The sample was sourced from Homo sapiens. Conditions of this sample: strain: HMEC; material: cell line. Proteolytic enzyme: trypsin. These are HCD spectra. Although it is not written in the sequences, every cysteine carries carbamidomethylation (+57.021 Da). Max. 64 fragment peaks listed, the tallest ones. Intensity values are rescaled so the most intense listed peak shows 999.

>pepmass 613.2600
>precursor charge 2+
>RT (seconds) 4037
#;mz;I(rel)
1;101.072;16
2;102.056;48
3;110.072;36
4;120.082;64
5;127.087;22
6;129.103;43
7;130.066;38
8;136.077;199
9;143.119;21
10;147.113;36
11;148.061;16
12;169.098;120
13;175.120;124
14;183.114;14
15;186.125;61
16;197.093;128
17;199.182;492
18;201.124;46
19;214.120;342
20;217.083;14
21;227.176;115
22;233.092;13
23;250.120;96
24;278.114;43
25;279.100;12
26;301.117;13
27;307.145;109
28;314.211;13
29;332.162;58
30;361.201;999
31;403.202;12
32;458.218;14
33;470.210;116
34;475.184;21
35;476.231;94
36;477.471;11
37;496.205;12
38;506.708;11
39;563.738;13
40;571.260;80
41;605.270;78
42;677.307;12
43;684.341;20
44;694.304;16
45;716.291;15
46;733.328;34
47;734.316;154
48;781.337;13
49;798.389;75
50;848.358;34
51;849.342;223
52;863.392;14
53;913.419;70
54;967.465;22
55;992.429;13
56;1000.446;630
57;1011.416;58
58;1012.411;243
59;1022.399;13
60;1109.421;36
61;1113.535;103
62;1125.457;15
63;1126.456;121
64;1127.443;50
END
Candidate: VNYDEEN(+0.98)WR [high]
Elemental formula: C53H72N14O20; Theoretical neutral mass: 1224.5047 Da; Mass error: +0.6 ppm; Backbone bonds with an ion: 8 of 8; Taxon: Homo sapiens; Measured neutral mass: 1224.505 Da; Order not shown by the fragments: none
Peak assignments: 175.120 = y1, 361.201 = y2, 476.231 = y3, 605.270 = y4, 734.316 = y5, 849.342 = y6, 1012.411 = y7, 506.708 = y7++, 1126.456 = y8, 214.120 = b2, 458.218 = y3-H2O, 1109.421 = y8-NH3, 197.093 = b2-NH3, 475.184 = b4-NH3, 186.125 = a2, 250.120 = int. NY-CO, 278.114 = int. NY, 279.100 = int. YD, 102.056 = immonium E, 136.077 = immonium Y